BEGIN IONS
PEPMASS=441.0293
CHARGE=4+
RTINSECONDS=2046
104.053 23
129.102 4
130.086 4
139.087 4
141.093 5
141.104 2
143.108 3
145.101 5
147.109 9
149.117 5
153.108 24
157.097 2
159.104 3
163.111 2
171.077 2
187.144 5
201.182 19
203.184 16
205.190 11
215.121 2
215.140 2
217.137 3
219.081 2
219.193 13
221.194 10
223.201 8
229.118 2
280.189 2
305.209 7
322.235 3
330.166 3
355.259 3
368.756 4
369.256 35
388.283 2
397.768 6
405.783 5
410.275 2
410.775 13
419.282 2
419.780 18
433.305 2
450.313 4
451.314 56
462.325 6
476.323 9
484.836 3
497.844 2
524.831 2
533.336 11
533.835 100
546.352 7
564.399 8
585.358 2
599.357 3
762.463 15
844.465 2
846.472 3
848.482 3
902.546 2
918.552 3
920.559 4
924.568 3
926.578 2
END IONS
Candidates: {"(itraq8)-K(itraq8)TLDMIK(itraq8)": 0.90, "(itraq8)-K(itraq8)TLDMLK(itraq8)": 0.10}
These differ only by I and L, which have the same mass.
Calculated monoisotopic mass: 1760.0998 Da | Precursor mass error: -6.6 ppm | Share of listed intensity explained: 52% | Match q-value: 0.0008 | Order not shown by the fragments: none
Ions assigned (top candidate): y1+ +K(itraq8) 451.314, y2+ +I 564.399, b1++ +(itraq8)-K(itraq8) 369.256, b2++ +T 419.780, b3++ +L 476.323, b4++ +D 533.835, b5++ +M 599.357, y1-H2O+ 433.305, b2-H2O++ 410.775, b4-H2O++ 524.831, int(LD) 229.118, int(TLD) 330.166, Imm-M 104.053, cleaved tag 305.209

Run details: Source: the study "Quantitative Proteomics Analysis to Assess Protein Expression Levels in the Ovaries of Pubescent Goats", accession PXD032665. The sample material stems from Capra hircus. Experimental condition: strain: Anhui white goat; material: ovary; itraq mix: prepubertal and pubertal ovaries. Proteins were cut into peptides with trypsin. Acquisition was done on Q Exactive HF.